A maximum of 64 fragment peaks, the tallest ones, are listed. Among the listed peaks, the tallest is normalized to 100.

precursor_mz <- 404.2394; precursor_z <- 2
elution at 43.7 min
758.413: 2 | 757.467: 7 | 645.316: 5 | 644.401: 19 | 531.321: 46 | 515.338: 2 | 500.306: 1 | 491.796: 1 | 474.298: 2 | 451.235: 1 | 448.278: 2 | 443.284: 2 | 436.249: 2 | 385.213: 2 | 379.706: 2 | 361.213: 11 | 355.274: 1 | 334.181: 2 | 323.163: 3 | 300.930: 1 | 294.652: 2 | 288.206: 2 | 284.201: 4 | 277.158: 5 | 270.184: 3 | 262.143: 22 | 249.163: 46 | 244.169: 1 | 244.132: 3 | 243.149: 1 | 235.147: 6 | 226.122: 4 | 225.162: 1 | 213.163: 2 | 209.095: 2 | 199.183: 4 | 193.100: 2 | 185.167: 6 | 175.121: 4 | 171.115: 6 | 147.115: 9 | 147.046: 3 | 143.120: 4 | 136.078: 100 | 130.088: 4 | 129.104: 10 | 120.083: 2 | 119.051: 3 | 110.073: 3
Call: YLGLVDK (confidence 99%)
Elemental formula: C38H62N8O11; Precursor error: +12.9 ppm; Cleavages seen: 6 of 6; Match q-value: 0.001; Precursor neutral mass: 806.464 Da
Fragment assignments: 136.078 Imm-Y; 531.321 y(5); 249.163 a(2); 262.143 y(2); 644.401 y(6); 361.213 y(3); 129.104 y(1)-H2O; 147.115 y(1); 171.115 int. LG; 185.167 int. LV-CO; 277.158 b(2); 143.120 int. LG-CO; 130.088 y(1)-NH3; 284.201 int. LGL; 244.132 y(2)-H2O; 270.184 int. GLV; 474.298 y(4); 385.213 int. GLVD; 334.181 b(3); 213.163 int. LV

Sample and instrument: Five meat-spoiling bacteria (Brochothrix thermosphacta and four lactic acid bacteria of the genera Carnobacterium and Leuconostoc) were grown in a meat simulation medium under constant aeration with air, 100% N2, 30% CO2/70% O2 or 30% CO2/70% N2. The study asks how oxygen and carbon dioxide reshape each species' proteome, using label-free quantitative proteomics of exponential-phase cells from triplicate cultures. Sample details: material: bacterial cells; medium: meat simulation medium; time: exponential growth phase. The protease used was trypsin. Instrument: Q Exactive HF-X, HCD.